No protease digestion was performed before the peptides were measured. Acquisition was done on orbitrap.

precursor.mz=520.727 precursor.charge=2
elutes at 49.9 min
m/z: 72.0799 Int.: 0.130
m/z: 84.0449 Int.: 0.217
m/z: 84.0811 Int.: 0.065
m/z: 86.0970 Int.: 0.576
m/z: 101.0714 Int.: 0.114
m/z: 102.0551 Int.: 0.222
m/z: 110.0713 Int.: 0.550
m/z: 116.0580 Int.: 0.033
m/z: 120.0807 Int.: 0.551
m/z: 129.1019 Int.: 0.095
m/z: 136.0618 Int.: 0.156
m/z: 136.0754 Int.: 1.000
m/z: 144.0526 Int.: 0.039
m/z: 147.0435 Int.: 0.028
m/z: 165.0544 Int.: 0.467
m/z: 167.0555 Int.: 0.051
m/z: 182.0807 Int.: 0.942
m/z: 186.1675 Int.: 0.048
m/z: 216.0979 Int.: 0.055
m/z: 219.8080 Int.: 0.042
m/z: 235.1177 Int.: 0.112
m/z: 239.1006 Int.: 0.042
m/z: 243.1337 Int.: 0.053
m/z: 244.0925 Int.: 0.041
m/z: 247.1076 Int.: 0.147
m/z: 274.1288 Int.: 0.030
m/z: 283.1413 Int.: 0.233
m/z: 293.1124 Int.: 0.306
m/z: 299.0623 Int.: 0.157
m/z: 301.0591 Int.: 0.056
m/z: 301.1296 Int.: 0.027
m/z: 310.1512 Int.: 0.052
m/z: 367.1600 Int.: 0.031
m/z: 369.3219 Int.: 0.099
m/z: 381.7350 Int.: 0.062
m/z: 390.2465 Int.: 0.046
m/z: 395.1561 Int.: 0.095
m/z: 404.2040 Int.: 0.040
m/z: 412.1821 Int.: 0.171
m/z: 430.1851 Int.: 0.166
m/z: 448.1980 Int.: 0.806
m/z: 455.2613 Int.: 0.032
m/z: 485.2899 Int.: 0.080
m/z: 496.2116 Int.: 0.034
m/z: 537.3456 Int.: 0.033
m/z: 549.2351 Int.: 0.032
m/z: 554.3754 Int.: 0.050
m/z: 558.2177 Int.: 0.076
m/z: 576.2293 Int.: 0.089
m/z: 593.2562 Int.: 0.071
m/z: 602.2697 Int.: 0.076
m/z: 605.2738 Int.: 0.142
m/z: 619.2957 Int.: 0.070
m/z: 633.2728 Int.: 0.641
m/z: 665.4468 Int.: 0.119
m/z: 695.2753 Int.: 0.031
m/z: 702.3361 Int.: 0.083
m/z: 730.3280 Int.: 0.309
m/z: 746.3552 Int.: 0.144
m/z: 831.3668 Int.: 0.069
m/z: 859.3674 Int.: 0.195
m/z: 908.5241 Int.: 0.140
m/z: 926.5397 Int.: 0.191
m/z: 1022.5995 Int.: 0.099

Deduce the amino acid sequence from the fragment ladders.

For the precursor at m/z 520.727 in charge state 2+, the neutral mass is 1039.439 Da.

y-ion series, C-terminus onward, starting at 19.018 (water plus a proton):
y1 182.0807: +163.0629 = Y
y? 496.2116: +314.1309 = a gap consistent with Q + W
y? 593.2562: +97.0446 = P
From the last y ion up to MH+: 447.19 = unidentified residues

b ladder, starting at 1.007 for a proton, read from the N-terminus:
b? 448.1980: +447.1907 = unidentified residues
b? 602.2697: +154.0717 = a gap consistent with G + P
b? 730.3280: +128.0583 = Q
b? 859.3674: +129.0394 = E
Last b ion to MH+ minus water: 163.07 = Y

Between the cleavages of b 602.2697 and y 496.2116, by the precursor mass: 57.03 = G

Reading, N- to C-terminus: <447.1907>PGQEY (unresolved stretches are given as masses).

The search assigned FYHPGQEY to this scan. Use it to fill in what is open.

447.1907 Da is FYH, whose residues add up to 447.191.
Whole peptide: calculated 1039.440 Da, measured 1039.439.

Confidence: 0.98
Fragment ions: 84.0449 = Imm-E-18, 101.0714 = Imm-Q, 102.0551 = Imm-E, 110.0713 = Imm-H, 120.0807 = Imm-F, 136.0754 = Imm-Y, 182.0807 = y1, 235.1177 = internal-HP, 283.1413 = a2, 293.1124 = y2-18, 301.1296 = internal-YH, 412.1821 = internal-PGQE, 430.1851 = b7^2+, 448.1980 = b3, 496.2116 = y4, 576.2293 = y5-17, 593.2562 = y5, 602.2697 = b5, 702.3361 = a6, 730.3280 = b6, 859.3674 = b7